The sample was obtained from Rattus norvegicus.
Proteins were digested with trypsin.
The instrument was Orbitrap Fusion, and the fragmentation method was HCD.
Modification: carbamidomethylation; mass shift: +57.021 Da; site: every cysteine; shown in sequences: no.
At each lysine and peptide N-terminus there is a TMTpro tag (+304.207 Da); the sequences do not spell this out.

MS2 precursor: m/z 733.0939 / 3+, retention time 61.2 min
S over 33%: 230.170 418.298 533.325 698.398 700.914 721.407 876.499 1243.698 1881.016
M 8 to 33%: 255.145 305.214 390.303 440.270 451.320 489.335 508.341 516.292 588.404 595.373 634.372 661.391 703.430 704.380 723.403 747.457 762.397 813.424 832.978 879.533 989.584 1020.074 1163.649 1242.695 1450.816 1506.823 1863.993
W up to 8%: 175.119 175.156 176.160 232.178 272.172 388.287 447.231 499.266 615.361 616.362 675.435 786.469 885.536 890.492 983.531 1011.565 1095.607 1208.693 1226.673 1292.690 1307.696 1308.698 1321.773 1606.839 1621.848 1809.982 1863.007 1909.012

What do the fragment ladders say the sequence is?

The neutral mass calculated from the precursor m/z 733.0939 and charge 3+ is 2196.260 Da.

y fragments, read from the C-terminus, starting with one water and one proton (19.018):
y1 451.320: +432.302 = K(+304.21)
y2 508.341: +57.021 = G
y3 595.373: +87.032 = S
y5 879.533: +284.160 = maybe Q + R; order not shown
y7 1095.607: +216.074 = maybe D + T, or E + S; order not shown
y8 1208.693: +113.086 = L/I
y9 1321.773: +113.080 = L/I
y10 1450.816: +129.043 = E
Last y -> MH+ (whole peptide): 746.45 = an unassigned stretch

With a proton (1.007) as the starting point, the b ladder from the N-terminus reads:
b1 418.298: +417.291 = L/I with the terminal +304.21
b2 533.325: +115.027 = D
b3 634.372: +101.047 = T
b4 747.457: +113.085 = L/I
b5 876.499: +129.042 = E
b6 989.584: +113.085 = L/I

Partial sequence: LDTLELL[216.074][284.160]SGK. L = Leu or Ile.

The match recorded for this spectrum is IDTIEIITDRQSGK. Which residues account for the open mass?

Gap 216.074 -> TD (216.075)
Gap 284.160 -> RQ (284.160)
Calculated mass 2196.261 Da; observed 2196.260 Da.

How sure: very strong
Fragment assignments: {"305.214": "whole tag", "390.303": "a1", "418.298": "b1", "440.270": "y5 2+", "451.320": "y1", "508.341": "y2", "533.325": "b2", "595.373": "y3", "616.362": "b3-H2O", "634.372": "b3", "661.391": "y9 2+", "747.457": "b4", "832.978": "y12 2+", "876.499": "b5", "879.533": "y5", "890.492": "y13 2+", "989.584": "b6", "1095.607": "y7", "1208.693": "y8", "1321.773": "y9", "1450.816": "y10"}